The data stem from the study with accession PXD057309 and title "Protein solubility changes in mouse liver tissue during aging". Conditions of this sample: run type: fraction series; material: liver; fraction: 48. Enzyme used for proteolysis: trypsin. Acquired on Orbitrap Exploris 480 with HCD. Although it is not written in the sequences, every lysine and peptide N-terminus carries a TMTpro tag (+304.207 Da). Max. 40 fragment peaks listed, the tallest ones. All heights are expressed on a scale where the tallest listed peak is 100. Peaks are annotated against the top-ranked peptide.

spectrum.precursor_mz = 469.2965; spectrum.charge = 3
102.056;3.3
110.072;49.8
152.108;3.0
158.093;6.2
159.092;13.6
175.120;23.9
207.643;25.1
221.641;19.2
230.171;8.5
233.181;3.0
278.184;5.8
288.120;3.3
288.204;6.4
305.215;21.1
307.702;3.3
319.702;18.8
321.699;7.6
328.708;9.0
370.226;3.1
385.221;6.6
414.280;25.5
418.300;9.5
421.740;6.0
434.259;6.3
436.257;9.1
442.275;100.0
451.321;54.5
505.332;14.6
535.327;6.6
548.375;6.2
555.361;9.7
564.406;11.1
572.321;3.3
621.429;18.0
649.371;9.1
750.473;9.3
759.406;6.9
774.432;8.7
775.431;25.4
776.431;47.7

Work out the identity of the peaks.
451.32 → y1
564.41 → y2
621.43 → y3
750.47 → y4
442.28 → b1
221.64 → b1 2+
555.36 → b2
278.18 → b2 2+
328.71 → b3 2+
421.74 → b5 2+
319.70 → b3-H2O 2+
414.28 → a1
288.12 → internal-TEG
102.06 → imm(E)
110.07 → imm(H)
305.22 → intact tag

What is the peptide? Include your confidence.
{"HLTEGLK": "firm"}

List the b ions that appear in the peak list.
b1, b2, b3 and b5.

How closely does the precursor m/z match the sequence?
By calculation the m/z is 469.2935, which means an error of +6.4 ppm.

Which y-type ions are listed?
y1, y2, y3 and y4.

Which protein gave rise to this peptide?
Superkiller complex protein 3 (Skic3, F8VPK0), residues 294 to 300.